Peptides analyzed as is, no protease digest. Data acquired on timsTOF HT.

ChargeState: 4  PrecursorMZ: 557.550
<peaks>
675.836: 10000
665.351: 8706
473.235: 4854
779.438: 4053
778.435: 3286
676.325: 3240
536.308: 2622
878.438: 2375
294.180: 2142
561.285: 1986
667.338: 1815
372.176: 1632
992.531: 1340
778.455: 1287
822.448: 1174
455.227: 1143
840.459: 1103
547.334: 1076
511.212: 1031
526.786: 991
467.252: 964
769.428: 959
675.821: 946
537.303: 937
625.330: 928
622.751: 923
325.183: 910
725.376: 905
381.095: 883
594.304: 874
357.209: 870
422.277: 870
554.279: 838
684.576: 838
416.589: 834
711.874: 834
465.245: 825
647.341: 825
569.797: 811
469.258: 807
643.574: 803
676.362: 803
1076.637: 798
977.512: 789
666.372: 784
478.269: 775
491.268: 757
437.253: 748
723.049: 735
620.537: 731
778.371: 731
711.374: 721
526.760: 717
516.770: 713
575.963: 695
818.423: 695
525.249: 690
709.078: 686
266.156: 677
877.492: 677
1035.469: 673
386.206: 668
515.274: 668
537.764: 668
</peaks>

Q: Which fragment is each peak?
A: 294.18 is y2, 372.18 is int. EIE, 455.23 is b4-H2O, 469.26 is b9++, 473.24 is b4, 511.21 is int. PNSPD, 536.31 is y4, 554.28 is int. PDVLE, 561.29 is b11-NH3++, 569.80 is b11++, 647.34 is y5-H2O, 665.35 is y5, 675.84 is b13++, 725.38 is b14++, 769.43 is b7, 778.44 is y6, 822.45 is b8-H2O, 840.46 is b8, 992.53 is y8

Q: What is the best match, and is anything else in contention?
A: KTQDPAKAPNSPDVLEIEFK
Confidence: 99%

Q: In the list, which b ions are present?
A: b4, b7, b8, b9, b11, b13 and b14.

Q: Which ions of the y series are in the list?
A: y2, y4, y5, y6 and y8.

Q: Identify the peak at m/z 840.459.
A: The ion observed at m/z 840.459 is b8. It represents the first 8 residues (KTQDPAKA), charge 1+.